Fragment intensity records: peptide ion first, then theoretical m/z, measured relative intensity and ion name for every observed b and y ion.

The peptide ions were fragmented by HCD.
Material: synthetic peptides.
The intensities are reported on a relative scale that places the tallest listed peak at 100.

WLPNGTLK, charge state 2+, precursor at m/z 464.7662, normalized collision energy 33
[147.11,6.7%] <y1>
[260.20,4.9%] <y2>
[300.17,5.0%] <b2>
[315.18,10.2%] <y6++>
[361.24,3.6%] <y3>
[371.73,1.0%] <y7++>
[418.27,9.0%] <y4>
[532.31,11.6%] <y5>
[629.36,100.0%] <y6>
[742.45,10.7%] <y7>

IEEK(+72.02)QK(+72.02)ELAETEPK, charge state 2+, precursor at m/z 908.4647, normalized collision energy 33
[147.11,16.0%] <y1>
[243.13,41.1%] <b2>
[244.17,100.0%] <y2>
[372.18,18.0%] <b3>
[373.21,5.4%] <y3>
[474.26,24.2%] <y4>
[572.29,18.9%] <b4>
[603.30,26.7%] <y5>
[674.34,49.8%] <y6>
[700.35,6.5%] <b5>
[722.88,8.4%] <y11++>
[787.42,34.8%] <y7>
[900.47,9.6%] <b6>
[916.46,60.9%] <y8>
[1029.51,12.0%] <b7>
[1116.58,75.8%] <y9>
[1142.59,4.0%] <b8>
[1244.64,45.9%] <y10>
[1444.75,15.2%] <y11>
[1573.80,11.0%] <y12>

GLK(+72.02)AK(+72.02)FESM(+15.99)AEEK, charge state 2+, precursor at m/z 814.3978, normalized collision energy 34
[147.11,24.6%] <y1>
[171.11,23.6%] <b2>
[276.16,18.0%] <y2>
[371.23,100.0%] <b3>
[442.27,12.6%] <b4>
[476.24,20.1%] <y4>
[612.30,28.0%] <b10++>
[623.27,9.5%] <y5>
[642.38,6.2%] <b5>
[710.30,28.9%] <y6>
[729.35,4.5%] <y11++>
[839.35,19.6%] <y7>
[986.41,55.6%] <y8>
[1186.53,46.2%] <y9>
[1257.57,43.6%] <y10>

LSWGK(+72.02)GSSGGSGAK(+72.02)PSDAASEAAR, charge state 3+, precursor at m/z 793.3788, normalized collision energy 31
[175.12,8.3%] <y1>
[201.12,4.9%] <b2>
[246.16,1.9%] <y2>
[317.19,3.2%] <y3>
[438.22,0.2%] <b8++>
[444.22,0.6%] <b4>
[446.24,3.1%] <y4>
[487.73,30.0%] <y10++>
[495.24,0.3%] <b10++>
[533.27,5.5%] <y5>
[567.26,1.3%] <b12++>
[587.79,5.7%] <y11++>
[602.78,0.8%] <b13++>
[604.30,9.7%] <y6>
[644.34,2.5%] <b5>
[675.34,9.9%] <y7>
[701.36,1.2%] <b6>
[702.84,1.6%] <b14++>
[788.39,1.7%] <b7>
[790.37,9.1%] <y8>
[875.43,0.7%] <b8>
[877.40,10.2%] <y9>
[932.45,0.9%] <b9>
[974.45,100.0%] <y10>
[989.47,1.3%] <b10>
[996.47,0.5%] <y21++>
[1066.99,0.4%] <b22++>
[1076.50,1.9%] <b11>
[1102.51,0.2%] <b23++>
[1133.52,1.7%] <b12>
[1174.57,4.1%] <y11>
[1204.56,6.9%] <b13>
[1404.68,1.9%] <b14>
[1446.68,0.2%] <y15>

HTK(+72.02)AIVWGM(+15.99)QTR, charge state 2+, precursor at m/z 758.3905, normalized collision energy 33
[175.12,100.0%] <y1>
[239.11,88.7%] <b2>
[276.17,8.5%] <y2>
[439.23,19.2%] <b3>
[510.27,33.1%] <b4>
[551.26,9.0%] <y4>
[608.28,17.9%] <y5>
[623.35,17.4%] <b5>
[794.36,13.6%] <y6>
[893.43,9.9%] <y7>
[1077.55,13.3%] <y9>
[1277.67,23.3%] <y10>